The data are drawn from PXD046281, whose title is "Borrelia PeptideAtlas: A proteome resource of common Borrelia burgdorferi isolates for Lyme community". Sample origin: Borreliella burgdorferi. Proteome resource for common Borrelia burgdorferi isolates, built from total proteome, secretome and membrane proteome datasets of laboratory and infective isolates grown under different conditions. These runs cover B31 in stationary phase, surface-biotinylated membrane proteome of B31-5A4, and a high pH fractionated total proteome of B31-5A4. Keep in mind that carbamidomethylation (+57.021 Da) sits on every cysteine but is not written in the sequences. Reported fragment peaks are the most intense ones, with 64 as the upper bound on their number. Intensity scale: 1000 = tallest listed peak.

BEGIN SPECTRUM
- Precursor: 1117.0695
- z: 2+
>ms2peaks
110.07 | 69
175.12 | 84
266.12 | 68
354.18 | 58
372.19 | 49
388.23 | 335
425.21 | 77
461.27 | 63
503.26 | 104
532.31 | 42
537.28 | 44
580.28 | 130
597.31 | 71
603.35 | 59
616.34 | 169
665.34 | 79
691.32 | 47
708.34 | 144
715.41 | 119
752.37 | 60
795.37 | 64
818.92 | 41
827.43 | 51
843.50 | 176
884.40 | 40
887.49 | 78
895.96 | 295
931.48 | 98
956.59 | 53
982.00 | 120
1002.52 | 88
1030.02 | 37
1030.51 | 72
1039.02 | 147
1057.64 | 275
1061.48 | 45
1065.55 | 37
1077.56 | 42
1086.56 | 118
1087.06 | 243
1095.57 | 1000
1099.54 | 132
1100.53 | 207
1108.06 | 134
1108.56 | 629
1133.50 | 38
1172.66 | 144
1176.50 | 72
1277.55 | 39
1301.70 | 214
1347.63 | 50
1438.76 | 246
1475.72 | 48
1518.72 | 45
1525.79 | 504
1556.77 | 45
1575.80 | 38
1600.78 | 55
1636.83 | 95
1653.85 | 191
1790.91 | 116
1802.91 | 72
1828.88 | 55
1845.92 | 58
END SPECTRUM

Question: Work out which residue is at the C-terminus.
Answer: That is arginine (R).

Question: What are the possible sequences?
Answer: (+42.01)-LN(+0.98)TAHQSHEDTIKVIDNVR
Estimated probability: 99%
Also possible: none

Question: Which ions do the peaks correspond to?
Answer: 110.07 -> immonium H, 175.12 -> y1, 266.12 -> int(HQ), 388.23 -> y3, 503.26 -> y4, 580.28 -> b5, 616.34 -> y5, 691.32 -> b6-NH3, 708.34 -> b6, 715.41 -> y6, 795.37 -> b7, 818.92 -> y14-NH3++, 827.43 -> y14++, 843.50 -> y7, 895.96 -> y15++, 931.48 -> y16++, 956.59 -> y8, 982.00 -> y17++, 1030.02 -> b18++, 1030.51 -> y18-H2O++, 1057.64 -> y9, 1061.48 -> b9, 1108.06 -> p-H2O++, 1108.56 -> p-NH3++, 1172.66 -> y10, 1176.50 -> b10, 1277.55 -> b11, 1301.70 -> y11, 1438.76 -> y12, 1518.72 -> b13, 1525.79 -> y13, 1600.78 -> b14-NH3, 1636.83 -> y14-NH3, 1653.85 -> y14, 1790.91 -> y15, 1828.88 -> b16-NH3, 1845.92 -> b16